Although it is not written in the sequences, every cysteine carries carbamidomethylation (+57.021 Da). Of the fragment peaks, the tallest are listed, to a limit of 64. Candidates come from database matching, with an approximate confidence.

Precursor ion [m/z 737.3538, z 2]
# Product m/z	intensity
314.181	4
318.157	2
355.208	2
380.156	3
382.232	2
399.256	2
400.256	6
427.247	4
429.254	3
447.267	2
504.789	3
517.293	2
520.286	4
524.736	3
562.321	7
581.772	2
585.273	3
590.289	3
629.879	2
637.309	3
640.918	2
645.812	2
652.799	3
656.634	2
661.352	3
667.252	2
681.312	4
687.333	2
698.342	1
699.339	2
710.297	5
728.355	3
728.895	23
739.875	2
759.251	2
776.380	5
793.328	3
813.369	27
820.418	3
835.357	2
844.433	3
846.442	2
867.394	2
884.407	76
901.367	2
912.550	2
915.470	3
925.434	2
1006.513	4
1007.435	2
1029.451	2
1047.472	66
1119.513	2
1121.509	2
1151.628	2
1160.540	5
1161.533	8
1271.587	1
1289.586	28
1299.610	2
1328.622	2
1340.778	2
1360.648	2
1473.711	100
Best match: LAELYADLDDAHK 0.99
Mods: none
Chemical formula: C65H100N16O23
Calculated monoisotopic mass: 1472.7147 Da
Mass error: -14.7 ppm
Backbone bonds with an ion: 8 of 12
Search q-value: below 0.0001
From protein: Uncharacterized protein (PDIGIT_LOCUS12165, A0A9W4UQ99)
Location: 99-111
Observed mass: 1472.693 Da
Order not fixed by the main ion series: L8-D10, A11-K13
Assigned peaks: y3 at 355.208, a4 at 399.256, b4 at 427.247, b6 at 661.352, y6-NH3 at 681.312, y6 at 698.342, parent-H2O++ at 728.355, b7 at 776.380, y7 at 813.369, y8-NH3 at 867.394, y8 at 884.407, y9-H2O at 1029.451, y9 at 1047.472, b10 at 1119.513, y10 at 1160.540, y11-H2O at 1271.587, y11 at 1289.586, y12 at 1360.648, parent at 1473.711

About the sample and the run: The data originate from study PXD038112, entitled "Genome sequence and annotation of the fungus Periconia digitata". Organism: Periconia digitata. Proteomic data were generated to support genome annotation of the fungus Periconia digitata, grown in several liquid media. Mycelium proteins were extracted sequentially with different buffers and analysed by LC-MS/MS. The protease here was trypsin. The peptides were measured on timsTOF Pro.